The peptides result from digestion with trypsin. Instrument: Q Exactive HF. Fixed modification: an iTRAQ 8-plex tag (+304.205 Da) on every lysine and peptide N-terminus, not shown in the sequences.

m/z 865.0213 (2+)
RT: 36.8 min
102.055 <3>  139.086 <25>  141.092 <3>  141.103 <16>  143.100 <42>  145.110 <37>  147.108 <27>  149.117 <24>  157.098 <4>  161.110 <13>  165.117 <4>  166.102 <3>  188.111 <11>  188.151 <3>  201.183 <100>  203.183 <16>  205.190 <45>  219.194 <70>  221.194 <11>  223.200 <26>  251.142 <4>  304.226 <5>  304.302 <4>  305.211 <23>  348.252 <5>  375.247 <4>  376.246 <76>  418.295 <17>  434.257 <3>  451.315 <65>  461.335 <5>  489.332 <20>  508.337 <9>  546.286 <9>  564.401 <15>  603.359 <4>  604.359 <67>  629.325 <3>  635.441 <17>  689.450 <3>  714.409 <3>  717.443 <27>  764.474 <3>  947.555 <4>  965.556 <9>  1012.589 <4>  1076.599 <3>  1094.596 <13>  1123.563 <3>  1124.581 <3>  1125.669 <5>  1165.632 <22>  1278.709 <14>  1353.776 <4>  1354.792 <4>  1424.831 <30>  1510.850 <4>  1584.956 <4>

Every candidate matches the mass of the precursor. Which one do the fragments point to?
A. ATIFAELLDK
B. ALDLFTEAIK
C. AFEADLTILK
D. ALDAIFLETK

Final answer: B, ALDLFTEAIK. Matching b and y ions: 4 for A, 15 for B, 6 for C and 7 for D.

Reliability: confident, 99%
Annotation: y1 = 451.32; y2 = 564.40; y3 = 635.44; y4 = 764.47; y6 = 1012.59; y7 = 1125.67; y9 = 1353.78; b1 = 376.25; b2 = 489.33; b3 = 604.36; b4 = 717.44; b6 = 965.56; b7 = 1094.60; b8 = 1165.63; b9 = 1278.71; b6-18 = 947.56; b7-18 = 1076.60; a1 = 348.25; a2 = 461.34; a4 = 689.45; E immonium = 102.06; intact tag = 305.21